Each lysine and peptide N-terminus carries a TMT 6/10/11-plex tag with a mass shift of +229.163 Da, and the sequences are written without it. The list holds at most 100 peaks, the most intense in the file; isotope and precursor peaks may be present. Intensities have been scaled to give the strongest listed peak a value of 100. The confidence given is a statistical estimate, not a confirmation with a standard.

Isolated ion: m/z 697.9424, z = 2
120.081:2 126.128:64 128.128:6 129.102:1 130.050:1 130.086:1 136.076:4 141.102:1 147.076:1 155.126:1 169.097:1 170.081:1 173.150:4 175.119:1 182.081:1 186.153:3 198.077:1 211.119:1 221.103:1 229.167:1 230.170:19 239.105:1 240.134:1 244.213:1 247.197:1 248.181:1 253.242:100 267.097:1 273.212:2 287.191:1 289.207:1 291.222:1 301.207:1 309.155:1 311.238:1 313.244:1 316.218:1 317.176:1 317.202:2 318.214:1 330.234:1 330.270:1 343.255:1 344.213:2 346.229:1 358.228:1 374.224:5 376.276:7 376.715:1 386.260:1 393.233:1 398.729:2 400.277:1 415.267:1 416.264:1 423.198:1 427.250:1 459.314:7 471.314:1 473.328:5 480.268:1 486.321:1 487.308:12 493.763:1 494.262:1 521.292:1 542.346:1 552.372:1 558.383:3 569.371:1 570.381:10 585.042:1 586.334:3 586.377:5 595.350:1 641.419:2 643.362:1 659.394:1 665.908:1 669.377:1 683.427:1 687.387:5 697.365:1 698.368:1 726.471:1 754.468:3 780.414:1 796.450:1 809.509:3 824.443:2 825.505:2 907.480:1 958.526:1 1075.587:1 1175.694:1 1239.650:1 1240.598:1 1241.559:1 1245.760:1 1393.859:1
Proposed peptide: SGLVPAAPPK - confident
Modified residues: only the fixed ones
Chemical formula: C59[13C]8H113N13[15N]2O16
Precursor error: +0.3 ppm
Explained intensity: 48%
Backbone bonds with an ion: 9 of 9
From protein: Microtubule-associated protein 4 (MAP4, P27816)
Protein positions: 745-754
Peptide ends: one end was not made by the enzyme
Order not shown by the fragments: none
Labelled peaks:
reporter ion	126.128
reporter ion	128.128
intact tag	230.170
PAA internal	240.134
a1	289.207
b1	317.202
a2	346.229
b2	374.224
y1	376.276
a3	459.314
y2	473.328
b3	487.308
y3-H2O	552.372
a4	558.383
y3	570.381
b4	586.377
y4	641.419
b5	683.427
a6	726.471
b6	754.468
y6	809.509
b7	825.505

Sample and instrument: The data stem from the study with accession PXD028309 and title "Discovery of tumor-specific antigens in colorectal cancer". Taxon: Homo sapiens. The sample: material: colon tissue (tumor and matched normal adjacent tissue); clinical group: colorectal cancer patient; extract: MHC class I immunoprecipitation (W6/32); tmt channels: normal adjacent tissue (126) and tumor (127N). Proteins were cut into peptides with trypsin. Mass spectrometer used: Orbitrap Exploris 480.